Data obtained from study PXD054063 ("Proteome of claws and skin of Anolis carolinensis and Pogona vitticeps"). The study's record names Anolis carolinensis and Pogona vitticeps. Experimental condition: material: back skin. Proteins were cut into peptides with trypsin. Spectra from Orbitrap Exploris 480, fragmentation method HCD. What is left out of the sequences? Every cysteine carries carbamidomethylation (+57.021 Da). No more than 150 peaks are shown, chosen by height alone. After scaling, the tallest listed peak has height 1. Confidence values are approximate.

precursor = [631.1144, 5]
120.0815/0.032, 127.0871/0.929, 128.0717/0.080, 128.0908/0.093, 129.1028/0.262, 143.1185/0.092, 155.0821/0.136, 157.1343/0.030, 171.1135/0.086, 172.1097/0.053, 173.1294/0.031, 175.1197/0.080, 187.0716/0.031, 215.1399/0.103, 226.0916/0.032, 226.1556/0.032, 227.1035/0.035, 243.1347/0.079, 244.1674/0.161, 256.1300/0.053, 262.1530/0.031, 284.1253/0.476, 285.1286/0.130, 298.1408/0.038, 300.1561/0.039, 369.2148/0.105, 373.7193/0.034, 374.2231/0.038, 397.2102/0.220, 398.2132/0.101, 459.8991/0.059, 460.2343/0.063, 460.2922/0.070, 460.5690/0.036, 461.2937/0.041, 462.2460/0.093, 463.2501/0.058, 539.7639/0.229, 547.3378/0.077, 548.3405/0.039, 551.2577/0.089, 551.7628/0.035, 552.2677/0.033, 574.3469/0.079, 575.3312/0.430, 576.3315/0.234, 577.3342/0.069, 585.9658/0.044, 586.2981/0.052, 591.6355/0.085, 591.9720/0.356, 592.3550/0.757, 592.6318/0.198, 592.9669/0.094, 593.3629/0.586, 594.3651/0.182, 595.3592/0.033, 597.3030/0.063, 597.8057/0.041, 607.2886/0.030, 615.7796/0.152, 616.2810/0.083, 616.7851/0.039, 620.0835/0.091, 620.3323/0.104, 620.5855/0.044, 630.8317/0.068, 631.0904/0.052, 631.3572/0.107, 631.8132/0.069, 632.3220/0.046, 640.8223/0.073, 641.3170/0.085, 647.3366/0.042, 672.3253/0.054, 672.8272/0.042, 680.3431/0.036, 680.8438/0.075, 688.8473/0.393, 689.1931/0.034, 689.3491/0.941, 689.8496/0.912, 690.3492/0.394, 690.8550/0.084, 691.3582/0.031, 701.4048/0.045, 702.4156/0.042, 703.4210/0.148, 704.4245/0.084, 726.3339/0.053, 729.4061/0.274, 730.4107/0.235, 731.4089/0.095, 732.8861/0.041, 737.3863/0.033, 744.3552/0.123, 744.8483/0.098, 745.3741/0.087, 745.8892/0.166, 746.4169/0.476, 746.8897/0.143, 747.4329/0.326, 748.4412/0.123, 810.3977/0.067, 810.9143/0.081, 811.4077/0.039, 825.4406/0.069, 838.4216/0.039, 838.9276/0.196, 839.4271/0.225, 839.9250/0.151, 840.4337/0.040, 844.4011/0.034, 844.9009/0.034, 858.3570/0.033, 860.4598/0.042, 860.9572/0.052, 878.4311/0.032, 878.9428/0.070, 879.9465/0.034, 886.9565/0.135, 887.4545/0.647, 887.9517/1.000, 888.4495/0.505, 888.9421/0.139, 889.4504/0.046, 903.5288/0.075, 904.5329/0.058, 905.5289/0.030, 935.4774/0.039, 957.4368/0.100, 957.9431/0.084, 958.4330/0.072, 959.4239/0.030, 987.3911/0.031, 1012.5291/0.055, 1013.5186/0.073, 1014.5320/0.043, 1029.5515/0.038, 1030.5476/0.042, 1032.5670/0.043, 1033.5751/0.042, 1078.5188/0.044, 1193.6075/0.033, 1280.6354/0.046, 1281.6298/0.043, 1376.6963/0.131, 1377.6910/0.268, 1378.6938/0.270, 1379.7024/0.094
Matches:
  LEGPEAEVSVKVPEAEGSIEGGGMRMHMPK	0.45
  IEGPEAEVSVKVPEAEGSIEGGGMRMHMPK	0.45
Mass alone cannot separate the I and L versions.
What each peak is, taking the likeliest candidate:
y(1)-H2O 129.1028
a(2) 215.1399
y(2)-H2O 226.1556
b(2) 243.1347
y(2) 244.1674
b(3) 300.1561
a(4) 369.2148
b(4) 397.2102
b(4) iso1 398.2132
y(10)²⁺ 551.2577
y(10)²⁺ iso1 551.7628
y(10)²⁺ iso2 552.2677
y(11)²⁺ 615.7796
y(11)²⁺ iso1 616.2810
y(11)²⁺ iso2 616.7851
y(12)²⁺ 672.3253
y(12)²⁺ iso1 672.8272
b(7) 726.3339
b(14)²⁺ 732.8861
y(14)²⁺ 744.3552
y(16)²⁺ 844.4011
y(16)²⁺ iso1 844.9009
y(18)²⁺ 957.4368
y(18)²⁺ iso1 957.9431